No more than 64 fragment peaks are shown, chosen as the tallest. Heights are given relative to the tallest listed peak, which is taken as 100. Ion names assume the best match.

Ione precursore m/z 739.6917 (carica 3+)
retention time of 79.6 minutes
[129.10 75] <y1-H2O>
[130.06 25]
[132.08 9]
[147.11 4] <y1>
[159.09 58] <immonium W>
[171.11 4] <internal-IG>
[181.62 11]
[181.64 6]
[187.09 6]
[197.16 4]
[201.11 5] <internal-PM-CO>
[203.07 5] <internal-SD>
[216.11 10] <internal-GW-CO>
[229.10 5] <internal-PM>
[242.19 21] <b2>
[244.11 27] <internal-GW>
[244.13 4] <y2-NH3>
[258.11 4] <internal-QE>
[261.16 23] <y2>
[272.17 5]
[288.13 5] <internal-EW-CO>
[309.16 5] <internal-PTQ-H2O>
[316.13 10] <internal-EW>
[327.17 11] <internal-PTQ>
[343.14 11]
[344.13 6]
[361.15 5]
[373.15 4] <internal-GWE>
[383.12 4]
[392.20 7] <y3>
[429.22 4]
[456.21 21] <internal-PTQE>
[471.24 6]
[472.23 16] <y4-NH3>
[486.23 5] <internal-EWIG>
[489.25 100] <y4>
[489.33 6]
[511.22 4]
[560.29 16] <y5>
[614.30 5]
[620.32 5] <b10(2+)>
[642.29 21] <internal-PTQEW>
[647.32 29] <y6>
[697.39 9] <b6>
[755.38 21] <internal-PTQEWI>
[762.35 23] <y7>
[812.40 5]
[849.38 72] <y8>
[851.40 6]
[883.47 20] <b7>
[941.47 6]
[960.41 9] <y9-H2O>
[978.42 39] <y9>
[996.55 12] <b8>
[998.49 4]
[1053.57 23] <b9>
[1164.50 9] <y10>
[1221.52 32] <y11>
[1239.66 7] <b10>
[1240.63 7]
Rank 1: LKPTQEWIGWESDSAPMNK
Probability: 99%
PTMs: none; Monoisotopic mass: 2216.0572 Da; Bond coverage: 14 of 18; Precursor neutral mass: 2216.053 Da; Residues the ladder does not order: L1-K2, P3-E6

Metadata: The origin of the sample is Arabidopsis thaliana. The study asks how light and the E3 ligase COP1 control intron retention and nuclear detainment of intron-retained transcripts through the spliceosome during Arabidopsis seedling photomorphogenesis. For this proteomics part, tagged dominant cop1-6 suppressor proteins (DCS1–DCS6) were immunoprecipitated from overexpression lines, and co-purified proteins were identified to define the DCS interactomes and their links to the spliceosome. Sample details: genotype: DCS2 overexpression (YFP tag); treatment: immunoprecipitation bait DCS2 (YFP tag). Digestion: trypsin. Fragment spectra were generated by HCD and measured on Orbitrap Fusion.